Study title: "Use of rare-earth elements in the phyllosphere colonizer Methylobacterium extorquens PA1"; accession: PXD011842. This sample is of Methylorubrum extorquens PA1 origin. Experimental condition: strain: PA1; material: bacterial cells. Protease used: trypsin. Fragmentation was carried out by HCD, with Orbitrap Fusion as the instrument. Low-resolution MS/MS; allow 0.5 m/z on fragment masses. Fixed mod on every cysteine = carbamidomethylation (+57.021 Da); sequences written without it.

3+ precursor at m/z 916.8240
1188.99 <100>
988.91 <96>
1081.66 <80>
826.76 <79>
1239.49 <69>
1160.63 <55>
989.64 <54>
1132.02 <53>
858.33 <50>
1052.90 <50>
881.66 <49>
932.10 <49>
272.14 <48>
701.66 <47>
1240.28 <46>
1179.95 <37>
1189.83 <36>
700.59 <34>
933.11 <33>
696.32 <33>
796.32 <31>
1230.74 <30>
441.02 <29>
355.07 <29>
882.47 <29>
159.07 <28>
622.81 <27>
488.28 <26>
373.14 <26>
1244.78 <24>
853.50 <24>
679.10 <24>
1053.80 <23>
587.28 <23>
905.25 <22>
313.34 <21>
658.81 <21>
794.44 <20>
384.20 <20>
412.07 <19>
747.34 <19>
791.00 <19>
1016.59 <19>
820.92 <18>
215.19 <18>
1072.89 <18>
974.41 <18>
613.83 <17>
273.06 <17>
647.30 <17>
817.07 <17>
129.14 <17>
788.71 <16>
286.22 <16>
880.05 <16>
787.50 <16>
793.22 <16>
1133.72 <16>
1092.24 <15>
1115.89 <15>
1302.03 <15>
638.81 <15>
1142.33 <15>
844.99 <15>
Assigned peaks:
* 159.07 = b(2)+
* 272.14 = b(3)+
* 355.07 = b(4)-H2O+
* 373.14 = b(4)+
* 384.20 = y(3)-NH3+
* 412.07 = b(5)-H2O+
* 587.28 = y(5)+
* 700.59 = y(6)+
* 796.32 = y(14)++
* 826.76 = y(24)+++
* 881.66 = y(16)++
* 932.10 = y(17)++
* 988.91 = y(18)++
* 1052.90 = y(19)++
* 1132.02 = y(21)++
* 1188.99 = y(23)++
* 1239.49 = y(24)++
Rank 1: SAITGGTGQITGNFTVKDANDLSVLLR (prob. 99%)
Modified residues: none | Elemental formula: C118H198N34O41 | Precursor mass error: +1.7 ppm | Explained intensity: 40% | Backbone bonds with an ion: 11 of 26 | Protein match: Protein translocase subunit SecD (secD, A0A1S1P3C0) | Position in protein: 317-343 | Measured neutral mass: 2747.450 Da | Residues the ladder does not order: S1-A2, T7-G8, G12-N13, F14-D21, S23-R27